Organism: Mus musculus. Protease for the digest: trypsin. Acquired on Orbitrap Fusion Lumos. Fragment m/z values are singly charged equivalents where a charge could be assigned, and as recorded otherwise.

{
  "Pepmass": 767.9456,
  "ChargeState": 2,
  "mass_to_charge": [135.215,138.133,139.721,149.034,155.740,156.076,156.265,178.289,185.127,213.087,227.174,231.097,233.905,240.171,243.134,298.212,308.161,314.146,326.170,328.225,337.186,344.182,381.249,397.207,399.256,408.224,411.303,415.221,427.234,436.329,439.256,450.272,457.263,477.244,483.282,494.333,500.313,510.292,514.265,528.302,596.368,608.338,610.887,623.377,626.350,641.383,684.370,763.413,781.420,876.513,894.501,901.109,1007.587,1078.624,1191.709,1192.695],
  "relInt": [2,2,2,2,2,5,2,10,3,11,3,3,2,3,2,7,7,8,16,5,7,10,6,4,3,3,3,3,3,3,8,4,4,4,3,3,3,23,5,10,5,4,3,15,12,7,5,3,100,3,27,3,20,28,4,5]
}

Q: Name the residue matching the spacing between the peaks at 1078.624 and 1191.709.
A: The separation is 113.085, consistent with leucine or isoleucine (L/I) at residue mass 113.084.

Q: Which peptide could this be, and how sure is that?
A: ETLLALLPGLSISAH, confident

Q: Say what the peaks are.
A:
156.076: y1+
185.127: int LA
213.087: b2-H2O+
227.174: int LL
231.097: b2+
298.212: int LLA
314.146: y3+
326.170: b3-H2O+
328.225: int TLL
344.182: b3+
381.249: int LLPG
427.234: y4+
439.256: b4-H2O+
457.263: b4+
510.292: b5-H2O+
514.265: y5+
528.302: b5+
623.377: b6-H2O+
641.383: b6+
684.370: y7+
763.413: y8-H2O+
781.420: y8+
894.501: y9+
1007.587: y10+
1078.624: y11+
1191.709: y12+

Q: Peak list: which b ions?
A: b2, b3, b4, b5 and b6.

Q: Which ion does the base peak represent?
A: The peak at m/z 781.420 is y8+: the last 8 residues (PGLSISAH), charge 1+.